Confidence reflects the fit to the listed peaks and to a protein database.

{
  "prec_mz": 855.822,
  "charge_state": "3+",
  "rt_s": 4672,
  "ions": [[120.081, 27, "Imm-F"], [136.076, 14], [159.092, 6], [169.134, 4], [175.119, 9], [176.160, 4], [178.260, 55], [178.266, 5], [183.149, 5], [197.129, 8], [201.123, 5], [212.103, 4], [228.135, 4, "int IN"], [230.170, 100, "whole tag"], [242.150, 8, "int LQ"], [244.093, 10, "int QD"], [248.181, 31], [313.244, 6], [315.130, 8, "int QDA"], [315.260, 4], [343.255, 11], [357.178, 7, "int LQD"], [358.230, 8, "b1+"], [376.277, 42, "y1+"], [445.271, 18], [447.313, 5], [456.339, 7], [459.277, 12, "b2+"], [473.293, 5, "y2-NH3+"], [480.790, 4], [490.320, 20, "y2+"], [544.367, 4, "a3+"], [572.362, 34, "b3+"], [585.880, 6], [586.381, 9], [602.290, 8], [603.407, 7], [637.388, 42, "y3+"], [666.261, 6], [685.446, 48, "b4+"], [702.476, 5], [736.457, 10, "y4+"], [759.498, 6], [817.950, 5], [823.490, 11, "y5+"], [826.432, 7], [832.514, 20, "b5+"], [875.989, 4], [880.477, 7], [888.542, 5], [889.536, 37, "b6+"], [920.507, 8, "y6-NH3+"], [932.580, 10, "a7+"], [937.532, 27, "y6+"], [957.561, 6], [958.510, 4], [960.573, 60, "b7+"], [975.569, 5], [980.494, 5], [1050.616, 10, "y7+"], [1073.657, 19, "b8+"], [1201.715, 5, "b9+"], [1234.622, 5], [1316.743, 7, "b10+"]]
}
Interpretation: [TMT6plex]-QTLLFGALQDAQINSVFNK[TMT6plex]
Posterior probability: 99%
Monoisotopic mass: 2564.4368 Da
Matched intensity: 67%
Order not shown by the fragments: A11-Q12

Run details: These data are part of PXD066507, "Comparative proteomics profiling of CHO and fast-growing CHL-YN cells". In terms of species, the sample is from Cricetulus griseus. The sample: tmt channels: CHO-K1-IgG cells, CHL-YN-IgG cells, lung tissue (triplicates); fraction: 24. Proteolysis: trypsin. Mass spectrometer Orbitrap Fusion Lumos, fragmentation HCD.